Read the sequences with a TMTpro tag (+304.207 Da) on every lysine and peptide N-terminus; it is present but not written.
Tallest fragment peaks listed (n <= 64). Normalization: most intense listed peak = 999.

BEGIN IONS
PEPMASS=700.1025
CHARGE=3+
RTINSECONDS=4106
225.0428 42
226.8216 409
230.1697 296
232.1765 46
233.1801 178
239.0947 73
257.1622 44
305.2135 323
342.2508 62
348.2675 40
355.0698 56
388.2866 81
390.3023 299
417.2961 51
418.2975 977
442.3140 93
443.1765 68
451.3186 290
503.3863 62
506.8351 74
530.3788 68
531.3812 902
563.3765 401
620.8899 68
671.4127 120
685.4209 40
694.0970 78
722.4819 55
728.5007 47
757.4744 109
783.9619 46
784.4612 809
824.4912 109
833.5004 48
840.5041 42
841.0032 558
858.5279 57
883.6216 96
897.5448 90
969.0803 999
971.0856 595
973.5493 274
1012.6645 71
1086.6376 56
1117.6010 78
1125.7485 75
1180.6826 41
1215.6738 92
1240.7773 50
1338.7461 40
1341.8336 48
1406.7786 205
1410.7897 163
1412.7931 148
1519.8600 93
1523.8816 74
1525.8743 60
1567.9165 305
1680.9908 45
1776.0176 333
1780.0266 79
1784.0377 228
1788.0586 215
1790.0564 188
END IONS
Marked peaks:
y1: 451.3186
y2: 883.6216
y2^2: 442.3140
y3: 1012.6645
y3^2: 506.8351
y4: 1125.7485
y4^2: 563.3765
y5: 1240.7773
y5^2: 620.8899
y6: 1341.8336
y6^2: 671.4127
y8: 1567.9165
y8^2: 784.4612
y9: 1680.9908
y9^2: 841.0032
b1: 418.2975
b2: 531.3812
b4: 757.4744
b5: 858.5279
b6: 973.5493
b7: 1086.6376
b8: 1215.6738
b9^2: 824.4912
b5-18: 840.5041
a1: 390.3023
a2: 503.3863
precursor-18^3: 694.0970
internal-PETD: 443.1765
intact tag: 305.2135
Candidates:
- ILPETDLEKK | very strong, 99%
Modified residues: only the fixed ones
Calculated monoisotopic mass: 2097.2867 Da
Error: -0.5 ppm
Matched intensity: 55%
Bonds covered: 8 of 9
Order not fixed by the main ion series: P3-E4

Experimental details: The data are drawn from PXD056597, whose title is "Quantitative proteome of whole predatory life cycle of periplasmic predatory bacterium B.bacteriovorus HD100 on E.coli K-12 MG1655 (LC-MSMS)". This sample is of Bdellovibrio bacteriovorus HD100 origin. Sample conditions: strain: HD100 and K-12 MG1655; material: cell pellet; genotype: wild type; medium: Ca/HEPES buffer. The peptides come from proteins digested with trypsin. Measurements were performed with Orbitrap Fusion Lumos as the instrument.